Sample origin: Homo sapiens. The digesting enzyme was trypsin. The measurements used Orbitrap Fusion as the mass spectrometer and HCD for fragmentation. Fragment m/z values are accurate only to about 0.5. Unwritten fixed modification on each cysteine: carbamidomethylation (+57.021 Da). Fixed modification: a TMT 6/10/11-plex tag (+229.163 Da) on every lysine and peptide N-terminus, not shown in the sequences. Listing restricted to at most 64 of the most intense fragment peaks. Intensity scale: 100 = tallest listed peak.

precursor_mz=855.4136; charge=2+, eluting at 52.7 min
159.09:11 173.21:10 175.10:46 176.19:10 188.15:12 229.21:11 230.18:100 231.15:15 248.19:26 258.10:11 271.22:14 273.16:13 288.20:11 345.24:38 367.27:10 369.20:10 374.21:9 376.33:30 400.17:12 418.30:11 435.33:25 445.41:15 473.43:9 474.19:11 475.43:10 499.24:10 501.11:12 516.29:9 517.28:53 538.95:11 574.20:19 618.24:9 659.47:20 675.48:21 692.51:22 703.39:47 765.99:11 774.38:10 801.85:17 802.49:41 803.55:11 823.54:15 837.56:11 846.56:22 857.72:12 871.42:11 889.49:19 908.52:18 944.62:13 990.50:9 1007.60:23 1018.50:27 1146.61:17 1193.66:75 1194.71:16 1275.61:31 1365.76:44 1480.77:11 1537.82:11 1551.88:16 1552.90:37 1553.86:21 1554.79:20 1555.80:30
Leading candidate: DGDGEVSEQEFLR (high, 99%)
Modified residues: only the fixed ones; Formula: C69[13C]4H113N18[15N]O28; Monoisotopic mass: 1708.8107 Da; Bonds covered: 11 of 12; Protein's organism: Homo sapiens; Stretches of unproven order: G2-D3
Peak labels: 175.10: y(1) | 271.22: y(2)-17 | 288.20: y(2) | 345.24: b(1) | 374.21: a(2) | 418.30: y(3)-17 | 435.33: y(3) | 499.24: b(3)-18 | 517.28: b(3) | 574.20: b(4) | 675.48: a(5) or y(5)-17 | 692.51: y(5) | 703.39: b(5) | 802.49: b(6) | 803.55: b(6) 13C | 846.56: prec-18^2 | 871.42: b(7)-18 | 889.49: b(7) | 908.52: y(7) | 990.50: a(8) or y(8)-17 | 1007.60: y(8) | 1018.50: b(8) | 1146.61: b(9) | 1193.66: y(10) | 1194.71: y(10) 13C | 1275.61: b(10) | 1365.76: y(12)